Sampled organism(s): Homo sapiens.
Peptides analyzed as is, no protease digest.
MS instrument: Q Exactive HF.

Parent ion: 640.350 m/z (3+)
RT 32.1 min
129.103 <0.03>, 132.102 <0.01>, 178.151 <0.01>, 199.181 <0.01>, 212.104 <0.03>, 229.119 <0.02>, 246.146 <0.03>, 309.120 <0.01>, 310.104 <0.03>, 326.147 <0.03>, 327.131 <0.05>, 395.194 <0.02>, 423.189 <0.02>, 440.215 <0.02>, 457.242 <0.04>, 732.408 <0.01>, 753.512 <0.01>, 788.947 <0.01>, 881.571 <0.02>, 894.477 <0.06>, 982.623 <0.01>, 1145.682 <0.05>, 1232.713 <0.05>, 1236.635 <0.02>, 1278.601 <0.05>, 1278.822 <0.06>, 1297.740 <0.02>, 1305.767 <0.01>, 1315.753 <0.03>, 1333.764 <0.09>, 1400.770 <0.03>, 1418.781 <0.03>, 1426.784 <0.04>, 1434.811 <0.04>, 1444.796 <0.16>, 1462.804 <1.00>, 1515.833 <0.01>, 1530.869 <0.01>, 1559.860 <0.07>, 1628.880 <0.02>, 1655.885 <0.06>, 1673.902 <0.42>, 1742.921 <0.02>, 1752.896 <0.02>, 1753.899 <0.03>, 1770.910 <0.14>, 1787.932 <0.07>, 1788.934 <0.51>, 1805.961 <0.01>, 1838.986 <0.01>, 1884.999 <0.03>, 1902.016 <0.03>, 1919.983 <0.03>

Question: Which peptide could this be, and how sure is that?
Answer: LIKRNKQTYSTEPNNL
How sure: 99%
Other contenders: -

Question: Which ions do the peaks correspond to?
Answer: {"132.102": "y1", "199.181": "a2", "212.104": "PN internal", "229.119": "y2-NH3", "246.146": "y2", "326.147": "PNN internal", "440.215": "y4-NH3", "457.242": "y4", "753.512": "b6", "881.571": "b7", "894.477": "b15++", "982.623": "b8", "1145.682": "b9", "1232.713": "b10", "1305.767": "a11", "1315.753": "b11-H2O", "1333.764": "b11", "1434.811": "a12", "1444.796": "b12-H2O", "1462.804": "b12", "1559.860": "b13", "1655.885": "b14-H2O", "1673.902": "b14", "1770.910": "b15-NH3", "1787.932": "b15", "1788.934": "y15-NH3", "1805.961": "y15"}

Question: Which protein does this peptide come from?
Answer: Large ribosomal subunit protein eL28 (RPL28, P46779), residues 17 to 32.